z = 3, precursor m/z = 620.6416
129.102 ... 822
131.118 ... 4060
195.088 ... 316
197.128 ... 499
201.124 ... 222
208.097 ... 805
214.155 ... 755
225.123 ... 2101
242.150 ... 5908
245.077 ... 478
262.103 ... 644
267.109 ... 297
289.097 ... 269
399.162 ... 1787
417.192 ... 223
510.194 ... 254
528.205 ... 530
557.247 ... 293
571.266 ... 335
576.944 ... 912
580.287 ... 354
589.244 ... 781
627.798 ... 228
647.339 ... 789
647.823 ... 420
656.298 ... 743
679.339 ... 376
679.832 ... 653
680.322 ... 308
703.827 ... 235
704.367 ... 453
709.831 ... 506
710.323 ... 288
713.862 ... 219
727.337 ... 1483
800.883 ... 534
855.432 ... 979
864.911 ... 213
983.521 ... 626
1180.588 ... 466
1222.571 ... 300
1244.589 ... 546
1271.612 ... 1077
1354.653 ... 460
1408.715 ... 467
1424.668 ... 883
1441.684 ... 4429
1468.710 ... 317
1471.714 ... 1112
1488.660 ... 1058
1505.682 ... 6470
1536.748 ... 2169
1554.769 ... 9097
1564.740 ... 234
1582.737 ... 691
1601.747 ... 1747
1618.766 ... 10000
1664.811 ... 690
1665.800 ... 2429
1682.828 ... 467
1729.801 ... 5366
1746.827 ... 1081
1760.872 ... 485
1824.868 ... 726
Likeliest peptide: LQISM(+15.99)C(+57.02)QKKAKEHNE
Conf.: almost certain, 99%
Theoretical neutral mass: 1858.9030 Da
Matched intensity: 71%
Backbone bonds with an ion: 12 of 14
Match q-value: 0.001
Peptide ends: one end was not made by the enzyme
Order taken from the database: C6-Q7, N14-E15
Matched peaks:
mz,ion
262.103,y2
399.162,y3
528.205,y4
656.298,y5
727.337,y6
855.432,y7
983.521,y8
1271.612,y10
709.831,y11^2
1505.682,y12
1618.766,y13
1746.827,y14
242.150,b2
245.077,y2-NH3
510.194,y4-H2O
627.798,y10-NH3^2
1354.653,y11-CH4SO
1441.684,y12-CH4SO
1488.660,y12-NH3
1554.769,y13-CH4SO
1601.747,y13-NH3
800.883,y13-H2O^2
1682.828,y14-CH4SO
1729.801,y14-NH3
864.911,y14-H2O^2
225.123,b2-NH3
214.155,a2
201.124,internal IS
267.109,internal EH
289.097,internal C(+57.02)Q
417.192,internal C(+57.02)QK

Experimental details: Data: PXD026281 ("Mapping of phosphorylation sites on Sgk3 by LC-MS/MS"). The origin of the sample is Homo sapiens. Sample details: strain: HEK 293T cells (expression host); material: purified recombinant Sgk3 protein; extract: GluC digest. The peptides result from digestion with Glu-C. Run on Q Exactive. The software merged each recognised isotope cluster into one peak at charge 1.